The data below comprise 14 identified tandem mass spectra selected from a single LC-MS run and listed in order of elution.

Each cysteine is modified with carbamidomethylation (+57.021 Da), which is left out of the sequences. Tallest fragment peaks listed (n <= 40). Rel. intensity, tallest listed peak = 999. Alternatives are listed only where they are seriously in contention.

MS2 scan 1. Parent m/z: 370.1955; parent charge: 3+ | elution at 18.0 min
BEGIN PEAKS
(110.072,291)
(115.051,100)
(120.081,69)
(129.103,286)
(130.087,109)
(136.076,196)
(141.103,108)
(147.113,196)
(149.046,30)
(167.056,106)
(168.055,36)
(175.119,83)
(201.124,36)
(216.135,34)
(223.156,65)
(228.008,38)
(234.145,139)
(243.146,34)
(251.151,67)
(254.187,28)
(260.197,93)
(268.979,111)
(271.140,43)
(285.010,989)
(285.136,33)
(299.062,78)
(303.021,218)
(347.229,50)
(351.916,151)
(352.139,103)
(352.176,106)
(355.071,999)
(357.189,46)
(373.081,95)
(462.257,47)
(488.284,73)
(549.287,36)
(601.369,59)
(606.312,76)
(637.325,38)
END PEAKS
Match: M(+15.99)K(+114.04)LGSDISK [90%]
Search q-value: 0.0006 | Protein match: Helicase MOV-10 (MOV10, Q9HCE1) | Stretches of unproven order: M1-L3
Labelled peaks:
y1-18 129.10
y1-17 130.09
y1 147.11
y2-18 216.14
y2 234.15
y3 347.23
y4 462.26
y5 549.29
y6 606.31

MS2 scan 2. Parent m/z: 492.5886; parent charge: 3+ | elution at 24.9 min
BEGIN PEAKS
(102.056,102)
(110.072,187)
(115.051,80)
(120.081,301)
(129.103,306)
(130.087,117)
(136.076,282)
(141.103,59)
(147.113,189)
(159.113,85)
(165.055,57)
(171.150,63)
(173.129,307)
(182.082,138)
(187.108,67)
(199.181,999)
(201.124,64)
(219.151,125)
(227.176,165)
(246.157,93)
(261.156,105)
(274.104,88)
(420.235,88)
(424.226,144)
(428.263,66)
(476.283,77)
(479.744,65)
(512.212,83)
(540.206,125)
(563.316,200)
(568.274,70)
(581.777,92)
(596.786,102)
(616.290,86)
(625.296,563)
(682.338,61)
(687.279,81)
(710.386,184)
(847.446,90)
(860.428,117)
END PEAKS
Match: LISGEEHFSSK(+114.04)K [99%]
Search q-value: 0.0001 | Protein match: DCN1-like protein 5 (DCUN1D5, Q9BTE7) | Stretches of unproven order: G4-E6, S10-K11
Labelled peaks:
imm. E 102.06
imm. H 110.07
imm. F 120.08
y1-18 129.10
y1-17 130.09
y1 147.11
internal-IS-28 173.13
a2 199.18
internal-IS 201.12
b2 227.18
internal-SGE 274.10
y6^2 424.23
y3 476.28
y7-18^2 479.74
y4 563.32
y9^2 581.78
y10-18^2 616.29
y10^2 625.30
y5 710.39
y6 847.45

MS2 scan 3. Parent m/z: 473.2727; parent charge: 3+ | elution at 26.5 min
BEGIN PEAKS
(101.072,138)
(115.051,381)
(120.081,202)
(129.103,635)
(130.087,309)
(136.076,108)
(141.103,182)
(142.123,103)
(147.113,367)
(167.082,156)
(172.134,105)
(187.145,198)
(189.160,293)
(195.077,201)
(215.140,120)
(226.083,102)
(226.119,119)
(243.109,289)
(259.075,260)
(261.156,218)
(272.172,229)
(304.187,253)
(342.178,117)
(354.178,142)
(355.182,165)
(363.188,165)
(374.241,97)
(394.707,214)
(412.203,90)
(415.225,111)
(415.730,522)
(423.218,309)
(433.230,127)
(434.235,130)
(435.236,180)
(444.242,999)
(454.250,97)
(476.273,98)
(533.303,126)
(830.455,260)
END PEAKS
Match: LTQAK(+114.04)SSTLINK [90%]
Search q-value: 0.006 | Protein match: Kinetochore-associated protein 1 (KNTC1, P50748) | Stretches of unproven order: L1-T2, Q3-L9
Labelled peaks:
imm. Q 101.07
y1-18 129.10
y1-17 130.09
y1 147.11
a2 187.15
b2 215.14
y2 261.16
y3 374.24

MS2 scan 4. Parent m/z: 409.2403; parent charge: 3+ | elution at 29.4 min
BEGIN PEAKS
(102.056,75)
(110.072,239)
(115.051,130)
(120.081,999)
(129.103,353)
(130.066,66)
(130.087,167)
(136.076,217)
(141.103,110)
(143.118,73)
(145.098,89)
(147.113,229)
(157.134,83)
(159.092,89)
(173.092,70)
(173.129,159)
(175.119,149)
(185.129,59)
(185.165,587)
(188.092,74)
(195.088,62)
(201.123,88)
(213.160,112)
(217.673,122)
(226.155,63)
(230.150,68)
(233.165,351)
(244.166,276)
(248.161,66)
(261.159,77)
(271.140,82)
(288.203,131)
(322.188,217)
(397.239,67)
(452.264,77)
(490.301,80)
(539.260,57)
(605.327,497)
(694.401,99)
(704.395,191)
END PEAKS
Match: FLATVK(+114.04)AHPK [99%]
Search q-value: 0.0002 | Protein match: Cyclin-I (CCNI, Q14094) | Stretches of unproven order: F1-L2, A3-T4, A7-H8
Labelled peaks:
imm. H 110.07
imm. F 120.08
y1-18 129.10
y1-17 130.09
y1 147.11
y2-18 226.16
a2 233.17
y2 244.17
b2 261.16
y6^2 397.24
y4 452.26
y5 694.40

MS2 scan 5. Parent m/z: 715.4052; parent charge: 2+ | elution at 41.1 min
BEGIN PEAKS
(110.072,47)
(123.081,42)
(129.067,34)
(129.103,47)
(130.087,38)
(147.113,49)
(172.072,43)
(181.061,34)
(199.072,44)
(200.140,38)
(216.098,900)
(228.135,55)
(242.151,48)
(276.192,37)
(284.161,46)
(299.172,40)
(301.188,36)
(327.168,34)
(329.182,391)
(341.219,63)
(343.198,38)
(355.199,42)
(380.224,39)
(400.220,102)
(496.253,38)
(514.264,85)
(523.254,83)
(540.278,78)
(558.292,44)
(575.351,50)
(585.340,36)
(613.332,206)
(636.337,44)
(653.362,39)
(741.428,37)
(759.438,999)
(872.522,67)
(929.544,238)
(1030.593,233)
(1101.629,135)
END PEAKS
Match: TNLATGIPSSK(+114.04)VK [99%]
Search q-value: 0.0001 | Protein match: Transmembrane protein 230 (TMEM230, Q96A57) | Stretches of unproven order: T1-N2, P8-S9, S10-V12
Labelled peaks:
y1-18 129.10
y1-17 130.09
y1 147.11
b2-17 199.07
internal-NL-28 200.14
b2 216.10
internal-NL 228.14
internal-NLA 299.17
a3 301.19
b3 329.18
internal-LATG 343.20
internal-GIPS 355.20
y6^2 380.22
b4 400.22
internal-PSSK(+114.04) 514.26
b6-18 540.28
b6 558.29
y4 575.35
internal-PSSK(+114.04)V 613.33
b7-18 653.36
y6-18 741.43
y6 759.44
y7 872.52
y8 929.54
y9 1030.59
y10 1101.63

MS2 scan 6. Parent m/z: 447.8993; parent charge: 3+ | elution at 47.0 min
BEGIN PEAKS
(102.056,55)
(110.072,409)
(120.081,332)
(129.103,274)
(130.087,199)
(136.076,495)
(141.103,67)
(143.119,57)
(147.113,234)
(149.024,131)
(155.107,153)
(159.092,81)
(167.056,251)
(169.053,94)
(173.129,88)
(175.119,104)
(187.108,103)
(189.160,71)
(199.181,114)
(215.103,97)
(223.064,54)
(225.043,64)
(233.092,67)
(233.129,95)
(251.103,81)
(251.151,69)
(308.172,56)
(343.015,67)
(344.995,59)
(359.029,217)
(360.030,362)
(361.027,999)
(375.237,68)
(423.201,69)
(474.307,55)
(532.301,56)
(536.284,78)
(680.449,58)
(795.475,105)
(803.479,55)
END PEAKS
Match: YDPYSK(+114.04)VLSR [90%]
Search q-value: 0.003 | Protein match: 2-(3-amino-3-carboxypropyl)histidine synthase subunit 1 (DPH1, Q9BZG8) | Stretches of unproven order: Y1-D2, P3-Y4, S5-K6, L8-S9
Labelled peaks:
imm. Y 136.08
y1 175.12
a2 251.10
y3 375.24
y4 474.31
y8^2 532.30
y6 803.48

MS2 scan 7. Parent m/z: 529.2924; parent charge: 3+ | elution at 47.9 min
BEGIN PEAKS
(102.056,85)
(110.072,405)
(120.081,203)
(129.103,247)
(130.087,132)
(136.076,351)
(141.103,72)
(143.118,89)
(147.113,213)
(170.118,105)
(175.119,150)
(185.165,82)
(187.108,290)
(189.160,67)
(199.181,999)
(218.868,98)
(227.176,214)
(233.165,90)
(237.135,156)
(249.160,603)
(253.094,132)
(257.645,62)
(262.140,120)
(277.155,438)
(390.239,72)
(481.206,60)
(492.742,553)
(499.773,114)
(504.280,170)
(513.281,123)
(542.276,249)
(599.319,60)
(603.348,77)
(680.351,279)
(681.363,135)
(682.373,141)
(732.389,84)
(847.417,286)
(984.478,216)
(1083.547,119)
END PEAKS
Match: IIYIVHDEVK(+114.04)DK [99%]
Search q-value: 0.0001 | Protein match: Proteasome subunit alpha type-3 (PSMA3, P25788) | Stretches of unproven order: none
Labelled peaks:
imm. E 102.06
imm. H 110.07
y1-18 129.10
y1-17 130.09
imm. Y 136.08
y1 147.11
a2 199.18
b2 227.18
internal-VH 237.14
internal-IY-28 249.16
internal-HD 253.09
y2 262.14
internal-IY 277.16
b3 390.24
internal-VHDE 481.21
y7^2 492.74
y3 504.28
internal-YIVH 513.28
y8^2 542.28
y4 603.35
y10^2 680.35
y5 732.39
y6 847.42
y7 984.48
y8 1083.55

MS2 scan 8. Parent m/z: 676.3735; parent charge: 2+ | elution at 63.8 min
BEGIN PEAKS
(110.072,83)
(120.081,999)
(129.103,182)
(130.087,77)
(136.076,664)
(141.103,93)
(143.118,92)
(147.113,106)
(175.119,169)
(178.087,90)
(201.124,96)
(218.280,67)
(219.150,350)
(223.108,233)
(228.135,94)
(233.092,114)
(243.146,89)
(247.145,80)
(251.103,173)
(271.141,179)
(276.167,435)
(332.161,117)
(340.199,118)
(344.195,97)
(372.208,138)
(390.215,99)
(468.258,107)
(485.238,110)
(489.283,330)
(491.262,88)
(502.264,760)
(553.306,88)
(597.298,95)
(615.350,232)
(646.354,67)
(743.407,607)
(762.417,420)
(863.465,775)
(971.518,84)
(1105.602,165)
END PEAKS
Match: VFK(+114.04)TFLPETR [99%]
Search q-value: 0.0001 | Protein match: Protein ecdysoneless homolog (ECD, O95905) | Stretches of unproven order: V1-F2, P7-E8
Labelled peaks:
imm. F 120.08
y1 175.12
a2 219.15
b2 247.15
y2 276.17
internal-K(+114.04)T 344.20
internal-FK(+114.04) 390.22
y4-17 485.24
b3 489.28
internal-FK(+114.04)T 491.26
y4 502.26
y8^2 553.31
y5 615.35
y6 762.42
y7 863.47
y8 1105.60

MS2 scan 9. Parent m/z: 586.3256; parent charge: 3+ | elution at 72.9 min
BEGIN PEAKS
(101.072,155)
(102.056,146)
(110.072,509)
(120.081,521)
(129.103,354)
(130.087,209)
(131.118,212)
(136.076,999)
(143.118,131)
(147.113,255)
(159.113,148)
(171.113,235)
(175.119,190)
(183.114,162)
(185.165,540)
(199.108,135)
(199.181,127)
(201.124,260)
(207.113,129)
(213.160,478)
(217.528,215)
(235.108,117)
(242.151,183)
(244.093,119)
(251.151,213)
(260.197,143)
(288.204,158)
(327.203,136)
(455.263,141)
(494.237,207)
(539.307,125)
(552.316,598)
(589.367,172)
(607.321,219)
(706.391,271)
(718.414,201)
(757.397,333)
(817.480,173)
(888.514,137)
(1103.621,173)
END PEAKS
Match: LHNEIVYAVEK(+114.04)LSK [99%]
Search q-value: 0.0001 | Protein match: E3 ubiquitin-protein ligase RNF213 (RNF213, Q63HN8) | Stretches of unproven order: L1-H2, N3-E4, K11-S13
Labelled peaks:
imm. E 102.06
imm. H 110.07
y1-18 129.10
y1-17 130.09
imm. Y 136.08
y1 147.11
b2 251.15
b4 494.24
y4 589.37
b5 607.32
b6 706.39
y5 718.41
y6 817.48
y7 888.51

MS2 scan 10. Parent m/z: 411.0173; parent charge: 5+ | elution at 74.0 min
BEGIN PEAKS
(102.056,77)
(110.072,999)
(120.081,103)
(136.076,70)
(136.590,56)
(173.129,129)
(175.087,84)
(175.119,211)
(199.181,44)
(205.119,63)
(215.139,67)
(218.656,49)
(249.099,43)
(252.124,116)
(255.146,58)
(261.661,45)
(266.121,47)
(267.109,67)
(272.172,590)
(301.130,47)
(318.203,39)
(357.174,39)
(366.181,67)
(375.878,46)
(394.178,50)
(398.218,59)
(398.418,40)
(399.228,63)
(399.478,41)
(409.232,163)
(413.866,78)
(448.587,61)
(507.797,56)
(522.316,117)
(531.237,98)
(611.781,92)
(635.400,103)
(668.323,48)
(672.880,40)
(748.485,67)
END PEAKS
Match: M(+15.99)FYHISLEHEILLHPR [99%]
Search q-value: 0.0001 | Protein match: DNA-directed RNA polymerase II subunit RPB7 (POLR2G, P62487) | Stretches of unproven order: M1-I5, S6-E8, H9-E10
Labelled peaks:
imm. E 102.06
imm. H 110.07
imm. F 120.08
imm. Y 136.08
y2^2 136.59
y1 175.12
y3^2 205.12
internal-EH-18 249.10
y2-17 255.15
y4^2 261.66
internal-EH 267.11
y2 272.17
internal-YH 301.13
y5^2 318.20
b3-64 394.18
p-64^5 398.22
p-64^5 isotope 398.42
y3 409.23
y11^3 448.59
y8^2 507.80
y4 522.32
b4-64 531.24
y5 635.40
y6 748.49

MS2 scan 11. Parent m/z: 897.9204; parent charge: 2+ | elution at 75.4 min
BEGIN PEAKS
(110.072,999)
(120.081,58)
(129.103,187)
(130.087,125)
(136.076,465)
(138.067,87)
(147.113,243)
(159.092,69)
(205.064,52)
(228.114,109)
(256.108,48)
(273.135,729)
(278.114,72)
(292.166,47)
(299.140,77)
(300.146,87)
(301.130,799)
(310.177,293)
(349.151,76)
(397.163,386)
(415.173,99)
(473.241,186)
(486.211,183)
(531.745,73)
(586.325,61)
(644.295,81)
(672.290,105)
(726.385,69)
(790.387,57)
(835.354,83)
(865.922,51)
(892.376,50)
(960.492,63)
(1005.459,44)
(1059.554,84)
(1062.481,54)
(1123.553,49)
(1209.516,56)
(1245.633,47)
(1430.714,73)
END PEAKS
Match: HYNAWYGLGM(+15.99)IYYK [99%]
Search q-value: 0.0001 | Protein match: Cell division cycle protein 27 homolog (CDC27, P30260) | Stretches of unproven order: H1-Y2
Labelled peaks:
imm. H 110.07
y1-18 129.10
y1-17 130.09
imm. Y 136.08
y1 147.11
imm. W 159.09
internal-GM(+15.99) 205.06
a2 273.14
internal-YN 278.11
y2-18 292.17
b2 301.13
y2 310.18
internal-YNA 349.15
b3-18 397.16
b3 415.17
y3 473.24
b4 486.21
b9^2 531.75
y4 586.33
a5 644.30
b5 672.29
y6-64 726.39
y6 790.39
b6 835.35
p-64^2 865.92
b7 892.38
y8 960.49
b8 1005.46
y9-64 1059.55
b9 1062.48
y9 1123.55
b10 1209.52
y10-64 1245.63
y12-64 1430.71

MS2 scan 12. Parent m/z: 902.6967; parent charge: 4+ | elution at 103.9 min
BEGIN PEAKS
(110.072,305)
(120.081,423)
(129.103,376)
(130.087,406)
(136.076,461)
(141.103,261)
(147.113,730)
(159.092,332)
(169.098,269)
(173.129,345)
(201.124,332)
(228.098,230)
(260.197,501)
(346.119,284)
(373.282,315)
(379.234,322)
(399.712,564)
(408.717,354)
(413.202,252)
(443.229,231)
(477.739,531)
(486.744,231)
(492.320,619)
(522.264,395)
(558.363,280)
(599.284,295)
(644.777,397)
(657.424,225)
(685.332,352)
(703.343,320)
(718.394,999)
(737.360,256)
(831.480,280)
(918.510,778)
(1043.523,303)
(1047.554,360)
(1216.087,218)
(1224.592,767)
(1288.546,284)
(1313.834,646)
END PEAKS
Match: QTSLWSLSSAVPSQSSIHSFDSDLESLCNALLK [90%]
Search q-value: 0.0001 | Protein match: Nuclear pore complex protein Nup214 (NUP214, P35658) | Stretches of unproven order: Q1-S6, L7-L24, N29-A30
Labelled peaks:
imm. H 110.07
imm. F 120.08
y1-18 129.10
y1-17 130.09
y1 147.11
imm. W 159.09
internal-SL-28 173.13
internal-SL 201.12
y2 260.20
internal-CNA 346.12
y3 373.28
b4-17 413.20
y5 558.36
b5-17 599.28
b6-18 685.33
b6 703.34
y6 718.39
y7 831.48
y8 918.51
b10-18 1043.52
y9 1047.55
y22-17^2 1216.09

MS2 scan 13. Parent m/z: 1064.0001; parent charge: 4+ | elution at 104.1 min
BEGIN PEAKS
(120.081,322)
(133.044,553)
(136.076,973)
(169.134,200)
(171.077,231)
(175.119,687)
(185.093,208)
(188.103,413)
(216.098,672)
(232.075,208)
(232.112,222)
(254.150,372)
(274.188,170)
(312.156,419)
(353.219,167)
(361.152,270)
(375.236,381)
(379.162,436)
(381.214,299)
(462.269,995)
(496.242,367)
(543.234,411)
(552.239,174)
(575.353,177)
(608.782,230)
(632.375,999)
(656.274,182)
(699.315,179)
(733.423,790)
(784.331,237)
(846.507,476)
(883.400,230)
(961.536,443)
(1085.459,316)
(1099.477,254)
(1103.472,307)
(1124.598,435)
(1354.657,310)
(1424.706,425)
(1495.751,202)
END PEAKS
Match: NTYFEFETALACVPSPVDCQVTDLAGNEYDLTGLSTVR [90%]
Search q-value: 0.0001 | Protein match: Cation-independent mannose-6-phosphate receptor (IGF2R, P11717) | Stretches of unproven order: N1-T2, F4-A9, L10-L24, G26-E28
Labelled peaks:
imm. F 120.08
imm. C(cam) 133.04
imm. Y 136.08
y1 175.12
internal-PS 185.09
a2 188.10
b2 216.10
internal-AC 232.08
y2 274.19
internal-PVD 312.16
b3-18 361.15
y3 375.24
b3 379.16
internal-VPSP 381.21
y4 462.27
internal-PSPVD 496.24
y5 575.35
y6 632.38
internal-PSPVDC 656.27
internal-PVDCQV 699.32
y7 733.42
b6-18 784.33
y8 846.51
y9 961.54
b9-18 1085.46
b9 1103.47
y10 1124.60
y13 1424.71
y14 1495.75

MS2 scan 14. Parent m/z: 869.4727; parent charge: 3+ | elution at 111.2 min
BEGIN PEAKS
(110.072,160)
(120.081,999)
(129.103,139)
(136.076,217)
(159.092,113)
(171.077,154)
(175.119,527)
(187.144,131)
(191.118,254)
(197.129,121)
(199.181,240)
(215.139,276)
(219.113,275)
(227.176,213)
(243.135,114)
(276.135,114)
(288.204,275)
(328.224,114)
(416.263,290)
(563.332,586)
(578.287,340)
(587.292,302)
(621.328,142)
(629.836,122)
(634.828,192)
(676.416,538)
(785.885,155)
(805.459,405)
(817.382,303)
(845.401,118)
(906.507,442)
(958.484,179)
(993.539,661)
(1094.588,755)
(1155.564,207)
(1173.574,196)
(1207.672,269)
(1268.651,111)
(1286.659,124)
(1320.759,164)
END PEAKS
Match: FASTMVHALNTILLTSTELFQLR [99%]
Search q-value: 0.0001 | Protein match: Protein VAC14 homolog (VAC14, Q08AM6) | Stretches of unproven order: F1-A2, S3-A8, N10-T11
Labelled peaks:
imm. H 110.07
imm. F 120.08
y1 175.12
internal-TI-28 187.14
a2 191.12
internal-TI-18 197.13
internal-IL-28 199.18
internal-TI 215.14
b2 219.11
internal-IL 227.18
internal-EL 243.14
internal-FQ 276.14
y2 288.20
internal-TIL 328.22
y3 416.26
y4 563.33
b11-18^2 578.29
b11^2 587.29
b12-18^2 634.83
y5 676.42
y6 805.46
b8 845.40
y7 906.51
b9 958.48
y8 993.54
y9 1094.59
b11-18 1155.56
b11 1173.57
y10 1207.67
b12-18 1268.65
b12 1286.66
y11 1320.76

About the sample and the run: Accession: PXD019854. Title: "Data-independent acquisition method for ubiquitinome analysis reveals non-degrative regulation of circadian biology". The sample was sourced from Homo sapiens. Conditions of this sample: strain: U2OS; material: cells; treatment: MG132 (proteasome inhibitor); dose: 10 µM; time: 4 h; medium: DMEM with 10% fetal bovine serum; extract: diGly (K-ε-GG) antibody enrichment; fraction: pool P1. The protease here was trypsin. Instrument = Q Exactive; fragmentation = HCD.